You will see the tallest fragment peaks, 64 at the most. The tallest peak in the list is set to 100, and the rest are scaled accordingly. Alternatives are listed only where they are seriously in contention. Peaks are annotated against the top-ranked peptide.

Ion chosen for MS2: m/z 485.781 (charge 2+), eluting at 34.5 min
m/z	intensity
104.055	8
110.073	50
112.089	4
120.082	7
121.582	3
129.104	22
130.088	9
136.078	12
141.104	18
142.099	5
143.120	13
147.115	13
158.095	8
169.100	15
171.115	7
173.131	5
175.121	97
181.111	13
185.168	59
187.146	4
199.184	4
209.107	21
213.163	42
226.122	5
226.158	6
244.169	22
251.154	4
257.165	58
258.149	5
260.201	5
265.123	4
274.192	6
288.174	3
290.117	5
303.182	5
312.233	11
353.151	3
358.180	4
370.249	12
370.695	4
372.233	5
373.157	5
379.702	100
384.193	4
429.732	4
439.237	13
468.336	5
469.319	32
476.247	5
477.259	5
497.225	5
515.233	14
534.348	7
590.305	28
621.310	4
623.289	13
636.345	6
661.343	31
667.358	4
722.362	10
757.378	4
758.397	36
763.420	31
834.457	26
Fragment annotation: 147.115 = y1+ | 244.169 = y2+ | 590.305 = y6+ | 661.343 = y7+ | 758.397 = y8+ | 379.702 = y8++ | 213.163 = b2+ | 129.104 = y1-H2O+ | 130.088 = y1-NH3+ | 226.158 = y2-H2O+ | 370.695 = y8-H2O++ | 185.168 = a2+ | 226.122 = int(PAG) | 384.193 = int(PAGTG) | 515.233 = int(PAGTGM) | 104.055 = imm M
Proposed peptide: LVPAGTGMPK
Chance of being right: 0.99
PTMs: none | Molecular formula: C43H75N11O12S | Calculated mass: 969.5317 Da | Explained intensity: 40% | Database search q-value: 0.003 | From protein: DNA-directed RNA polymerase subunit beta' (rpoC, A0A1D2KGW4) | Protein's organism: Brochothrix thermosphacta | Observed mass: 969.547 Da | Order taken from the database: L1-V2, G5-M8

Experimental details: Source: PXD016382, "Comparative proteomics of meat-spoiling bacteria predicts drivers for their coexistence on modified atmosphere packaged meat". Recorded for this sample: material: bacterial cells; medium: meat simulation medium; time: exponential growth phase. Proteolysis: trypsin. Instrument and fragmentation method: Q Exactive HF-X, HCD.